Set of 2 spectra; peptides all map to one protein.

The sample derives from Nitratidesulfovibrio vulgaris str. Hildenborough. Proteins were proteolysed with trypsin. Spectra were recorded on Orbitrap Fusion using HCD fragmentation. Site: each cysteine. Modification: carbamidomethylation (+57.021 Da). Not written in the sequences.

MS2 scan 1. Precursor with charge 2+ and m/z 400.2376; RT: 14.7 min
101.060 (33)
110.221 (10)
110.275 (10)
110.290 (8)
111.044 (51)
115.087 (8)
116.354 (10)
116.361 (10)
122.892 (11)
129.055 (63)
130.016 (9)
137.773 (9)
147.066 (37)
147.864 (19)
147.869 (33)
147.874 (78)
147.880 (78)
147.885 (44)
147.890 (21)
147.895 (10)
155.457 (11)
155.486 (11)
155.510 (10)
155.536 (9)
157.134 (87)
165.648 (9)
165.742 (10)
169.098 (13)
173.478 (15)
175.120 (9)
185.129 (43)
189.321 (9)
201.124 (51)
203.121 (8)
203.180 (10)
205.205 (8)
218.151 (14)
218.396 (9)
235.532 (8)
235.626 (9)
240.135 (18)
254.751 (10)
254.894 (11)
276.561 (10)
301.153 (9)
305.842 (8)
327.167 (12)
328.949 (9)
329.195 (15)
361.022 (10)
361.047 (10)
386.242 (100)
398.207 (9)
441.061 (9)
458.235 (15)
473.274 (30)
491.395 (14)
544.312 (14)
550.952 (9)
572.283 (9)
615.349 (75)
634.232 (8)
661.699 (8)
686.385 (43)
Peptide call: LAAASPAAK
Conf.: 0.99
Assignments: 157.134 (a2) | 185.129 (b2) | 201.124 (y2-NH3) | 218.151 (y2) | 240.135 (PAA internal) | 301.153 (AAAS internal) | 327.167 (AASP internal) | 386.242 (y4) | 473.274 (y5) | 544.312 (y6) | 615.349 (y7) | 686.385 (y8)

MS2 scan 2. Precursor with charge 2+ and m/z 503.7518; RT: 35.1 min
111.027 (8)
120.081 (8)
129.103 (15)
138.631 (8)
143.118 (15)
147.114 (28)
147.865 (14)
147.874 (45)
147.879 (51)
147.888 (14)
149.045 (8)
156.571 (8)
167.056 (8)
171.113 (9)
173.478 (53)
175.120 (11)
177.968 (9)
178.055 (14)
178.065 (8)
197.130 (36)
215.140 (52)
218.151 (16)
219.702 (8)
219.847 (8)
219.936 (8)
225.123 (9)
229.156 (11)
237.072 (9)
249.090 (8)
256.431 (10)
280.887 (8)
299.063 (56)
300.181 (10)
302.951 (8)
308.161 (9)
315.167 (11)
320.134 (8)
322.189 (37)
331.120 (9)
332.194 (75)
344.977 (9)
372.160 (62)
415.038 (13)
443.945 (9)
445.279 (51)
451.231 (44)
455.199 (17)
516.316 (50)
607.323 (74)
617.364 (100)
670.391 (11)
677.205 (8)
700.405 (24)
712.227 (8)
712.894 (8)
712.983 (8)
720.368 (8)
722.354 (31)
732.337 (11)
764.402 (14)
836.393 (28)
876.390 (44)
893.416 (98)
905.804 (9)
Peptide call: LGNDGVEFR
Conf.: 0.99
Assignments: 120.081 (F immonium) | 143.118 (a2) | 171.113 (b2) | 175.120 (y1) | 322.189 (y2) | 451.231 (y3) | 607.323 (y5) | 722.354 (y6) | 836.393 (y7) | 876.390 (y8-NH3) | 893.416 (y8)
Probably co-isolated: ELM[+15.9949]TAINAK (2+), giving 147.114 (y1) | 218.151 (y2) | 332.194 (y3) | 445.279 (y4) | 516.316 (y5) | 617.364 (y6) | 764.402 (y7)

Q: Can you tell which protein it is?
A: Gamma-glutamyl phosphate reductase (proA, Q72AN9).

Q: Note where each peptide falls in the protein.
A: LAAASPAAK (21-29), LGNDGVEFR (282-290).

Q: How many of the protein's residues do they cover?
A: 4% (18 of 419 residues).